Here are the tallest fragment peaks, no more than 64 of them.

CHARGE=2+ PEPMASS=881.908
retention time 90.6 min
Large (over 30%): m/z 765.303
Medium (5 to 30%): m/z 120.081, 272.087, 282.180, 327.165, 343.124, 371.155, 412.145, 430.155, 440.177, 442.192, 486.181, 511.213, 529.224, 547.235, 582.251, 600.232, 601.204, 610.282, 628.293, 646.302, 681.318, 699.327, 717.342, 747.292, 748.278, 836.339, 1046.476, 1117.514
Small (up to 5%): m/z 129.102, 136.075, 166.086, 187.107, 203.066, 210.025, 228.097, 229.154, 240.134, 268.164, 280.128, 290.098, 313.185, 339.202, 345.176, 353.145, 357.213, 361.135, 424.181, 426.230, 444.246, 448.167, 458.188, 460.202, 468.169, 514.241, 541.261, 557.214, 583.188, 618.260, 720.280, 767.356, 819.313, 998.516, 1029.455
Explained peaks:
ion	m/z
y1	166.086
y2	280.128
y7	765.303
y8	836.339
y10	1046.476
y11	1117.514
b2	203.066
b3	290.098
b4	361.135
b5	448.167
b6	547.235
b7	646.302
b8	717.342
b11	998.516
y7-H2O	747.292
y7-NH3	748.278
y8-NH3	819.313
y10-NH3	1029.455
b3-H2O	272.087
b4-H2O	343.124
b5-H2O	430.155
b6-H2O	529.224
b7-H2O	628.293
b8-H2O	699.327
internal SV	187.107
internal VAP	268.164
internal APL	282.180
internal LAPG	339.202
internal SASV	345.176
internal ASVV	357.213
internal PGSE	371.155
internal PGSED	486.181
F immonium	120.081
Sequence: SDSASVVAPLAPGSEDNF
How sure: high, 99%
Mods: none | Elemental formula: C75H115N19O30 | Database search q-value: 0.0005 | From protein: AP-2 complex subunit alpha-2 (AP2A2, O94973) | Protein positions: 689-706 | Organism: Homo sapiens | Stretches of unproven order: S1-D2, P9-L10, P12-D16

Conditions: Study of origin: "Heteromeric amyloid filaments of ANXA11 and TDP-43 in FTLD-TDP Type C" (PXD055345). Sample origin: Homo sapiens. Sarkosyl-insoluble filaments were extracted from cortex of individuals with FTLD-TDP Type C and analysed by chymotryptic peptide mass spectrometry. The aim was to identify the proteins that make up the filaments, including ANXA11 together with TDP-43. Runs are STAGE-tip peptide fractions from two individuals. Conditions of this sample: material: prefrontal cortex, sarkosyl-insoluble filament extract; clinical group: FTLD-TDP type C; extract: sarkosyl-insoluble, chymotrypsin digest; fraction: 1. enzyme=chymotrypsin. How were the spectra acquired? On Q Exactive Plus, using HCD.